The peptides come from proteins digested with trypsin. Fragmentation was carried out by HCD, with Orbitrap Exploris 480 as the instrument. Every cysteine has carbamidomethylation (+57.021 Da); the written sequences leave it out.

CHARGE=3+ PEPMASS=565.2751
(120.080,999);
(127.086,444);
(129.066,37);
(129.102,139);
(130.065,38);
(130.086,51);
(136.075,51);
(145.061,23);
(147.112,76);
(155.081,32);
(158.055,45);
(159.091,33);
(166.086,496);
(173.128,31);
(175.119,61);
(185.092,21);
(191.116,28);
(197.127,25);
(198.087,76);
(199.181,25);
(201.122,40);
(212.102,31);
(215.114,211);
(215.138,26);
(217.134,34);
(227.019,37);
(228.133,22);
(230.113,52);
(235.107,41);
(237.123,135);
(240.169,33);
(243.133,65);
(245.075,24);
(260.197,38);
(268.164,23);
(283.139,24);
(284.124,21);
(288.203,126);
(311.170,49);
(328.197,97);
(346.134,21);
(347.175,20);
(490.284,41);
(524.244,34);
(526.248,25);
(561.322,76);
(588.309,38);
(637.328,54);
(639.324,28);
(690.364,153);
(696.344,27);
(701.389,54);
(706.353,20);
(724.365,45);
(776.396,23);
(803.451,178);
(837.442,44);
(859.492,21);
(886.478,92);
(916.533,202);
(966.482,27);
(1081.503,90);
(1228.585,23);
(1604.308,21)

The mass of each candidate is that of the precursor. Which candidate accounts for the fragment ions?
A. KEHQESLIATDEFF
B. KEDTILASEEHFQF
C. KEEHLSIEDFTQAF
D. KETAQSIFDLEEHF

C - KEEHLSIEDFTQAF. b and y ions matched in the spectrum: 1 for A, 1 for B, 9 for C and 2 for D.

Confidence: 99%
What each peak is: immonium F at 120.080, y1 at 166.086, y2 at 237.123, b9 at 1081.503, b5 at 637.328, b6 at 724.365, b7 at 837.442, b4 at 524.244, b8 at 966.482, b10 at 1228.585, b3-H2O^2 at 185.092, b6-H2O at 706.353